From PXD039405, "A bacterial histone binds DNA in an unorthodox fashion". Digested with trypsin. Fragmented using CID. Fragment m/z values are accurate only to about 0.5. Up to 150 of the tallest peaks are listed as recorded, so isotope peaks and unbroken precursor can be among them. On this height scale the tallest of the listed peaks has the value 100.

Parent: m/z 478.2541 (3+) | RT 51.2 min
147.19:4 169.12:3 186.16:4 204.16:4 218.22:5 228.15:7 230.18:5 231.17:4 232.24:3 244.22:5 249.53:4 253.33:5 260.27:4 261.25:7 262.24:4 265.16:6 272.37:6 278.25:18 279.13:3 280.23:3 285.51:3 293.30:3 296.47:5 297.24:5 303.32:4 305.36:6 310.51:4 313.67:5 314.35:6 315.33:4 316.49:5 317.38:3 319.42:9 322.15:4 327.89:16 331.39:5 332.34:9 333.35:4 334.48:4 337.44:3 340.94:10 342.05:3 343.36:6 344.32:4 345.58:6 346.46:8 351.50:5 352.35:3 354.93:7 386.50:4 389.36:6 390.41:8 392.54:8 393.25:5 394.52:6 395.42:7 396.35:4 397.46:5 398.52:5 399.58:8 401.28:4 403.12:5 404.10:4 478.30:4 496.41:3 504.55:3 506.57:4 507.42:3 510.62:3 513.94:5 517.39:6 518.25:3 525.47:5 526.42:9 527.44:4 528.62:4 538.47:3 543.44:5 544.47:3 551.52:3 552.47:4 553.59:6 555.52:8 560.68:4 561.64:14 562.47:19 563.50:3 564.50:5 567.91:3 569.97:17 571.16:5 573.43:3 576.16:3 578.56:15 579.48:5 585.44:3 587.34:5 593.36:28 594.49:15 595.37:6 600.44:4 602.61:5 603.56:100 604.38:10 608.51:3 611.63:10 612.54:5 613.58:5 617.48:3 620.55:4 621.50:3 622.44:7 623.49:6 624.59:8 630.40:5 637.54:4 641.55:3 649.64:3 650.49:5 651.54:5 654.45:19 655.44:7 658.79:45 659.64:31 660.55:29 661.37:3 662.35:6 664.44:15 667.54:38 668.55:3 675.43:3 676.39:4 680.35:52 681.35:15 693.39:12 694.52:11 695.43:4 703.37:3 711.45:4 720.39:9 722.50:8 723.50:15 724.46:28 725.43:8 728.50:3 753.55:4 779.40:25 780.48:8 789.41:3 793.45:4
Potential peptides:
1. VQK[+57.0215]IQVSDAEMK, fair
Precursor neutral mass: 1431.740 Da
Explained peaks:
ion	m/z
y10++	603.56
y6	680.35
y11++	667.54
y5	593.36
y7	779.40
b5	654.45
y2	278.25
b5++	327.89
b10++	578.56
y6 isotope	681.35
y6++	340.94
b4	526.42
y7++	390.41
y7 isotope	780.48
b5 isotope	655.44
b2	228.15
b6	753.55
y1	147.19
b4 isotope	527.44